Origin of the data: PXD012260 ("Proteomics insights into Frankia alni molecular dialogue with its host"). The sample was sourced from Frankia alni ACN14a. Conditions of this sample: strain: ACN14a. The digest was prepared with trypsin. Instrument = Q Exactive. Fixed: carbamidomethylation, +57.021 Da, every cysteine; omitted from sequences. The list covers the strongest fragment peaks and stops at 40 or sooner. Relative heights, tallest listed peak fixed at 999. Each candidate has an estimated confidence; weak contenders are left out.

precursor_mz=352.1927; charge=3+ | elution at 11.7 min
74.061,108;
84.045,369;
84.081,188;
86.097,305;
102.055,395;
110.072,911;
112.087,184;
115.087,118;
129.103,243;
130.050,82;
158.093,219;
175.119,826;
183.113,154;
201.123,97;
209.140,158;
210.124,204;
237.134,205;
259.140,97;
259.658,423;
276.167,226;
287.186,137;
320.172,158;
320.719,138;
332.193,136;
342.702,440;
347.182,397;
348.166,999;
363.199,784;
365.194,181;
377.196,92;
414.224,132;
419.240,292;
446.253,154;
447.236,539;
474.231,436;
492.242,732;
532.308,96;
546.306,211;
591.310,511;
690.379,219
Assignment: QVHVVESTR
Certainty: 0.99
Could also be: -
Mods: none; Chemical formula: C44H75N15O15; Monoisotopic mass: 1053.5567 Da; Precursor mass error: -0.4 ppm; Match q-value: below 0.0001; Protein: Histidinol dehydrogenase (hisD, Q0RFU6); Location: 392-400; Protein's organism: Frankia alni; Neutral mass: 1053.556 Da; Order taken from the database: Q1-V2
Interpreted peaks:
immonium T 74.061
immonium E-H2O 84.045
immonium E 102.055
immonium H 110.072
immonium R-NH3 112.087
y1-NH3 158.093
y1 175.119
int(VH-CO) 209.140
b2-H2O 210.124
int(VH) 237.134
y2-NH3 259.140
y2 276.167
b3-H2O 347.182
b3-NH3 348.166
y3 363.199
b3 365.194
y7^2 414.224
b4-H2O 446.253
b4-NH3 447.236
y4-H2O 474.231
y4 492.242
b5-NH3 546.306
y5 591.310
y6 690.379